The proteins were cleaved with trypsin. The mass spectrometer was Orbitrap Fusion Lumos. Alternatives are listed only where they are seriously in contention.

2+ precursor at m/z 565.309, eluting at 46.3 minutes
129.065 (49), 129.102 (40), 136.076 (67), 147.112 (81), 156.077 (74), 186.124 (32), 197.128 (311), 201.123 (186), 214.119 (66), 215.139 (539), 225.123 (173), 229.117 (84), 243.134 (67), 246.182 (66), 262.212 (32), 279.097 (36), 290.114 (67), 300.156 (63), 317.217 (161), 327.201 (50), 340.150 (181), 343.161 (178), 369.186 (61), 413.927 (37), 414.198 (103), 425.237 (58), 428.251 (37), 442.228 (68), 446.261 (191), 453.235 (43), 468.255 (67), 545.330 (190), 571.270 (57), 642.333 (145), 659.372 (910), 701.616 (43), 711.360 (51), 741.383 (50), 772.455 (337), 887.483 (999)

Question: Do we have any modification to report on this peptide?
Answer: No reportable modification.

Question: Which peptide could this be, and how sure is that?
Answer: EIDINVEAVK
Reliability: 99%

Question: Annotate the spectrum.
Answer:
* 129.102 = y1-H2O+
* 147.112 = y1+
* 186.124 = internal NV-CO
* 201.123 = internal ID-CO
* 214.119 = internal NV
* 215.139 = a2+
* 225.123 = b2-H2O+
* 229.117 = internal ID
* 243.134 = b2+
* 246.182 = y2+
* 300.156 = internal VEA
* 317.217 = y3+
* 327.201 = internal INV
* 340.150 = b3-H2O+
* 343.161 = internal DIN
* 414.198 = internal NVEA
* 428.251 = y4-H2O+
* 442.228 = internal DINV
* 446.261 = y4+
* 453.235 = b4-H2O+
* 545.330 = y5+
* 659.372 = y6+
* 772.455 = y7+
* 887.483 = y8+

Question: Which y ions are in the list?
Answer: y1, y2, y3, y4, y5, y6, y7 and y8.